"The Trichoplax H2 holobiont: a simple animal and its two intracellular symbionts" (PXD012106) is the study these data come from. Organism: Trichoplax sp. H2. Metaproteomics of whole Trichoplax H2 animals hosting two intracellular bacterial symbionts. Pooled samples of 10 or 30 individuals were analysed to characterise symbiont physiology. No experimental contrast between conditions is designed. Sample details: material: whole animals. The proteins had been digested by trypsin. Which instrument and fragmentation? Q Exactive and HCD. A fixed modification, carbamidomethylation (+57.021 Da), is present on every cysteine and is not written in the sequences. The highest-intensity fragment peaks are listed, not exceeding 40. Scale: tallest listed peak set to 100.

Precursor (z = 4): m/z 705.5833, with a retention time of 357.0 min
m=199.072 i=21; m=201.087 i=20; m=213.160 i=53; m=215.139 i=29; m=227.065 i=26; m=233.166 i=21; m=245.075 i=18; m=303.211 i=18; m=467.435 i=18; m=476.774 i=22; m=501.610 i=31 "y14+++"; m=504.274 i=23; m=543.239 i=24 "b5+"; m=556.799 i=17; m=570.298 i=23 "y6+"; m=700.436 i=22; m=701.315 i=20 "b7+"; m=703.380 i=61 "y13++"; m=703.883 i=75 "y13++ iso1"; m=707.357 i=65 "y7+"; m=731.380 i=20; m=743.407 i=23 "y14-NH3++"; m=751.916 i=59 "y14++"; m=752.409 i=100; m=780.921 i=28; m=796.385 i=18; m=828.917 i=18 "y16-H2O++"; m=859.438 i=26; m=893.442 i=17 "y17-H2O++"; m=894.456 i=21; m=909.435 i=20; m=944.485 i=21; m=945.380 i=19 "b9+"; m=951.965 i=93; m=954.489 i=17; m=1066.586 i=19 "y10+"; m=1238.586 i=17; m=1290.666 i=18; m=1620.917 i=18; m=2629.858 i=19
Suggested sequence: IGDEQSAEDAEDGPPELLFVHGGHTAK
Confidence: highly likely
PTMs: none; Error: -0.2 ppm; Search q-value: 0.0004; Protein match: Retinoblastoma-binding protein 4 (TRIADDRAFT_60968, B3S9N2); Observed mass: 2818.304 Da